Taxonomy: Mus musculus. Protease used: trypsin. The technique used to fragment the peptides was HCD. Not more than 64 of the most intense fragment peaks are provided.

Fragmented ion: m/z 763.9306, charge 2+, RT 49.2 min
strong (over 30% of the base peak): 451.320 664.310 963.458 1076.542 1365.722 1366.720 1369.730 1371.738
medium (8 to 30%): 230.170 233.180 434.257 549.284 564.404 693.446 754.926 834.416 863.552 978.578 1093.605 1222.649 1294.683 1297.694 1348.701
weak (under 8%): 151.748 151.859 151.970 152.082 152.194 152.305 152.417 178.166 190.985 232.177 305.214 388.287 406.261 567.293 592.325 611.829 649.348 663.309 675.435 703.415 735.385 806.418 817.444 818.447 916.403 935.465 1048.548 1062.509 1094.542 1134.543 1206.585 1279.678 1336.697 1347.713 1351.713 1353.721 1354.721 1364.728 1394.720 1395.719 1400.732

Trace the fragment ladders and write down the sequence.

Precursor m/z 763.9306 at 2+ works out to 1525.847 Da neutral mass.

The y ladder begins at 19.018 (water plus a proton) and is read from the C-terminus:
y1 451.320: +432.302 = K(+304.21)
y2 564.404: +113.084 = L/I
y3 693.446: +129.042 = E
y5 863.552: +170.106 = a gap that may be A + V, or G + L/I (this step gives no order)
y6 978.578: +115.026 = D
y7 1093.605: +115.027 = D
From the last y ion to the intact peptide (MH+): 433.25 = E with the terminal +304.21

Here is the b series, read from the N-terminus and starting from a proton (1.007):
b1 434.257: +433.250 = E with the terminal +304.21
b2 549.284: +115.027 = D
b3 664.310: +115.026 = D
b5 834.416: +170.106 = a gap that may be A + V, or G + L/I (this step gives no order)
b6 963.458: +129.042 = E
b7 1076.542: +113.084 = L/I
Step from the final b ion to the whole peptide (MH+ - H2O): 432.30 = K(+304.21)

Partial sequence: [+304.2071]-EDD<gap 170.106>ELK[+304.2071]. Leu and Ile weigh the same, so both are written L.

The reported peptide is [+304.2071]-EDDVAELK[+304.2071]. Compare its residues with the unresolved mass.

- VA: calculated 170.106, observed 170.106
The peptide's calculated mass is 1525.848 Da.

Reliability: very strong, 99%
Ions assigned: 664.310 -> b3; 963.458 -> b6; 451.320 -> y1; 1076.542 -> b7; 564.404 -> y2; 863.552 -> y5; 834.416 -> b5; 549.284 -> b2; 978.578 -> y6; 693.446 -> y3; 754.926 -> parent-H2O²⁺; 1093.605 -> y7; 434.257 -> b1; 305.214 -> whole tag; 935.465 -> a6; 1048.548 -> a7; 675.435 -> y3-H2O; 406.261 -> a1; 806.418 -> a5